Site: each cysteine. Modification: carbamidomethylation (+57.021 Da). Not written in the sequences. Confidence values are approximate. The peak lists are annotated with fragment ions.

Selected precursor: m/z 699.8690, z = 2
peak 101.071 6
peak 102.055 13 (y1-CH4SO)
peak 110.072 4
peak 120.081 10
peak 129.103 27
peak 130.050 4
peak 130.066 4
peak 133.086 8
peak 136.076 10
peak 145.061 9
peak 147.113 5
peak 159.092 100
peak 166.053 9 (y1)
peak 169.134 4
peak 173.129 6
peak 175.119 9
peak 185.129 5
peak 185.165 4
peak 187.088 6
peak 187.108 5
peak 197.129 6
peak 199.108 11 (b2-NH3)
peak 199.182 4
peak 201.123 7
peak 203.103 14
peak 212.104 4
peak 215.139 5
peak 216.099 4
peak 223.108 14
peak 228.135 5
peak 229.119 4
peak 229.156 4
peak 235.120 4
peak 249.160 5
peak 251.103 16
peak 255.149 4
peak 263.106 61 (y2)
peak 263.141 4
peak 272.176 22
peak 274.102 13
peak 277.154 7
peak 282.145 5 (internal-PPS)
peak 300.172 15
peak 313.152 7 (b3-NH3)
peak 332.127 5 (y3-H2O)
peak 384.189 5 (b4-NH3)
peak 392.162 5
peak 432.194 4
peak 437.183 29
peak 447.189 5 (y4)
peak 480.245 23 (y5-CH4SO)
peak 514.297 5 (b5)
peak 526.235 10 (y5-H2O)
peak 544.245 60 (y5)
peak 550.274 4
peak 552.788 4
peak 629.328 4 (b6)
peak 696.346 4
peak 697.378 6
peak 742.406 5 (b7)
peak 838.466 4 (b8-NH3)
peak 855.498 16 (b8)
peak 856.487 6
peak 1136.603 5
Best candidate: SKNALDLLPPSPM[Oxidation], high
Elemental formula: C61H103N15O20S
Precursor error: +0.7 ppm
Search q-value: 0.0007
Observed mass: 1397.723 Da
Order taken from the database: S1-L5, P10-S11

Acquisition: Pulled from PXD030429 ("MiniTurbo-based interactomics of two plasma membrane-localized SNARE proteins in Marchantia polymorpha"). Organism of origin: Marchantia polymorpha. Proteins were subjected to digestion with trypsin. Note that the data were acquired on Q Exactive with HCD fragmentation.